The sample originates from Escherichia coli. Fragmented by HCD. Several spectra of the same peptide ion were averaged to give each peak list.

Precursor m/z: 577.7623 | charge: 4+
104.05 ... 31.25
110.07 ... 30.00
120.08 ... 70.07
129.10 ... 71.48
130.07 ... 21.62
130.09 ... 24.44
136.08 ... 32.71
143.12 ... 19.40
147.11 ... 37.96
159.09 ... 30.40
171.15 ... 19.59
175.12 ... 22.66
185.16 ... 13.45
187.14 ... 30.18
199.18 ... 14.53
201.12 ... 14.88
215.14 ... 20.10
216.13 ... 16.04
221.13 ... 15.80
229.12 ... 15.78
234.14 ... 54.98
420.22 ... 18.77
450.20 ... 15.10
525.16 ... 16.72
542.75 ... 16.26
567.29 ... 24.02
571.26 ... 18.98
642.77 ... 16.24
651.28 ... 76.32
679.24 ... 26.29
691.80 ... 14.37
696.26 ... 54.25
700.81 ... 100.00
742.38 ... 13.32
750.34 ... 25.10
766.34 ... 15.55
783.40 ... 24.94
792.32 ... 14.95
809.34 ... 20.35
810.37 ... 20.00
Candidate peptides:
1. KY[Carbamyl]DMDLVVC[Carbamidomethyl]GHHQDFWSK: very strong, 99%
Cleavages seen: 12 of 17; From protein: Universal stress protein A (uspA, P0AED0); Residues: 101-118; Protein's organism: Escherichia coli; Stretches of unproven order: K1-D3, M4-D5, Q13-D14
Explained peaks: 147.11 [y1 +K]; 234.14 [y2 +S]; 420.22 [y3 +W]; 567.29 [y4 +F]; 810.37 [y6 +QD]; 542.75 [y8++ +HH]; 571.26 [y9++ +G]; 651.28 [y10++ +C[Carbamidomethyl]]; 700.81 [y11++ +V]; 750.34 [y12++ +V]; 450.20 [b3 +KY[Carbamyl]D]; 696.26 [b5 +MD]; 809.34 [b6 +L]; 129.10 [y1-H2O]; 130.09 [y1-NH3]; 216.13 [y2-H2O]; 642.77 [y10-NH3++]; 691.80 [y11-H2O++]; 679.24 [b5-NH3]; 792.32 [b6-NH3]; 201.12 [int(DL-CO)]; 229.12 [int(DL)]; 104.05 [imm. M]; 110.07 [imm. H]; 120.08 [imm. F]; 136.08 [imm. Y]; 159.09 [imm. W]